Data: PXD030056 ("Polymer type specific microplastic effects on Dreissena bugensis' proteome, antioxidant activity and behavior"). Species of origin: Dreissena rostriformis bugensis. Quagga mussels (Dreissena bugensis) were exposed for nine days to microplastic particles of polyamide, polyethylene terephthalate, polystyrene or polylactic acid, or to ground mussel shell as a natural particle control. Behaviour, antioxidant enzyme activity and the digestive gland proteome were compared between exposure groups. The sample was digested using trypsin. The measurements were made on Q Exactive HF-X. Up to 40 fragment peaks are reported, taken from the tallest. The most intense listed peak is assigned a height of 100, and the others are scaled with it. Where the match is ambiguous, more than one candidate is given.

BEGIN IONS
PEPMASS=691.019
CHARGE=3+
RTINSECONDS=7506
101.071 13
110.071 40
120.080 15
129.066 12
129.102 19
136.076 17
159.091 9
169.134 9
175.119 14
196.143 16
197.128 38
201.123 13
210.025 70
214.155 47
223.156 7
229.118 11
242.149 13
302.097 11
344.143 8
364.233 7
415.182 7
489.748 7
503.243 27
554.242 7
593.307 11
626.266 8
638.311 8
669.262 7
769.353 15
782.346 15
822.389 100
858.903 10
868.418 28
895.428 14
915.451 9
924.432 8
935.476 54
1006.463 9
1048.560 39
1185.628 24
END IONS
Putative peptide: QILDDAMVHILPVC(+57.02)YQR (99%)
Share of listed intensity explained: 74%
Cleavages seen: 8 of 16
Protein: Importin N-terminal domain-containing protein (DPMN_100118, A0A9D4LGQ8)
Location: 169-185
Neutral mass: 2070.035 Da
Order taken from the database: Q1-I2, D4-V8, P12-V13, C14-Q16
Identified fragments:
175.119  y1+ +R
626.266  y4+ +C(+57.02)YQ
822.389  y6+ +PV
935.476  y7+ +L
1048.560  y8+ +I
1185.628  y9+ +H
593.307  y9++
858.903  y14++
915.451  y15++ +L
242.149  b2+ +QI
638.311  b6-H2O+
769.353  b7-H2O+
868.418  b8-H2O+
1006.463  b9-NH3+
503.243  b9-H2O++
101.071  a1+
214.155  a2+
169.134  PV-CO internal
197.128  PV internal
201.123  LD-CO internal
229.118  LD internal
302.097  DDA internal
344.143  LDD internal
364.233  HIL internal
415.182  LDDA internal
110.071  H immonium
136.076  Y immonium